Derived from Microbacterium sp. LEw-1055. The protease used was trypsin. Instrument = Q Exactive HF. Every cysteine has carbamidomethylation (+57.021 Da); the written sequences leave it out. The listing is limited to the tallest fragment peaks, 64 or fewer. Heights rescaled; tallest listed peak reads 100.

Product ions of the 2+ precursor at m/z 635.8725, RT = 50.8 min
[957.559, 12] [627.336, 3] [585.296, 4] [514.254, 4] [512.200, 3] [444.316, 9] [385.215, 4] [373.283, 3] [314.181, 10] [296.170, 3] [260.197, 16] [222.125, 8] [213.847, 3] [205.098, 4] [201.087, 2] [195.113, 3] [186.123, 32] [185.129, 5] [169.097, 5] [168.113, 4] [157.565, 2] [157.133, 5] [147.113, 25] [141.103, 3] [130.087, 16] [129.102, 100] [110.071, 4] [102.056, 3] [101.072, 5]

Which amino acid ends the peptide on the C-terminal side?
Lysine, symbol K.

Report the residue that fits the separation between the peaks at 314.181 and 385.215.
Spacing 71.034 -> alanine (A), residue mass 71.037.

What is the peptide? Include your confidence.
{"GKQAEEALAILK": "99%"}

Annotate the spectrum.
147.113 is y1 +K, 260.197 is y2 +L, 373.283 is y3 +I, 444.316 is y4 +A, 957.559 is y9, 186.123 is b2 +GK, 314.181 is b3 +Q, 385.215 is b4 +A, 514.254 is b5 +E, 129.102 is y1-H2O, 130.087 is y1-NH3, 168.113 is b2-H2O, 169.097 is b2-NH3, 296.170 is b3-H2O, 157.133 is int. AL-CO, 185.129 is int. AL, 201.087 is int. AE, 101.072 is Imm-Q, 102.056 is Imm-E

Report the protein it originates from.
Large ribosomal subunit protein uL22 (rplV, A0A147F585, Microbacterium testaceum), residues 27 to 38.